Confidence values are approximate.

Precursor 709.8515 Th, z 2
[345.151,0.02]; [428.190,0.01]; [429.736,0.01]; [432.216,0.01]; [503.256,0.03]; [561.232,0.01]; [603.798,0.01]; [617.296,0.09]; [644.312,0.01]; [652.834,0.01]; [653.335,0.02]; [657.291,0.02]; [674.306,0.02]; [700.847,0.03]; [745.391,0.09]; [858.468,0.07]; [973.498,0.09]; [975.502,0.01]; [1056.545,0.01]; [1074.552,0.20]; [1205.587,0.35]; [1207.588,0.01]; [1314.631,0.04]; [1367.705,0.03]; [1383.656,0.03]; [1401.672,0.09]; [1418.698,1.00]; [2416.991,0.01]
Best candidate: NVMTDLKNAQER 99%
Mods: none
Molecular formula: C57H99N19O21S
Theoretical neutral mass: 1417.6984 Da
Error: -7.0 ppm
Share of listed intensity explained: 89%
Bonds covered: 9 of 11
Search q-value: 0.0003
Taxon: Homo sapiens
Neutral mass: 1417.688 Da
Residues the ladder does not order: Q10-R12
Marked peaks: b3 345.151; b4-H2O 428.190; y7++ 429.736; y3 432.216; y4 503.256; b5 561.232; y5 617.296; y11-NH3++ 644.312; y11++ 652.834; b6-NH3 657.291; b6 674.306; parent-H2O++ 700.847; y6 745.391; y7 858.468; y8 973.498; y9-H2O 1056.545; y9 1074.552; y10 1205.587; parent 1418.698

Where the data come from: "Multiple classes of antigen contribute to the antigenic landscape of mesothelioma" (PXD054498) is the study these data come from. In terms of species, the sample is from Homo sapiens. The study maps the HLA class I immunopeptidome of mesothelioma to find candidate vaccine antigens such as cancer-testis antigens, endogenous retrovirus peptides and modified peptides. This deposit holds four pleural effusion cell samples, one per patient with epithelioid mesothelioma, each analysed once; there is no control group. The sample: material: pleural effusion cells; clinical group: epithelioid malignant pleural mesothelioma; extract: HLA class I peptides (W6/32 immunoprecipitation). Protease treatment was omitted before the peptides were measured. Recorded on Bruker Daltonics timsTOF series.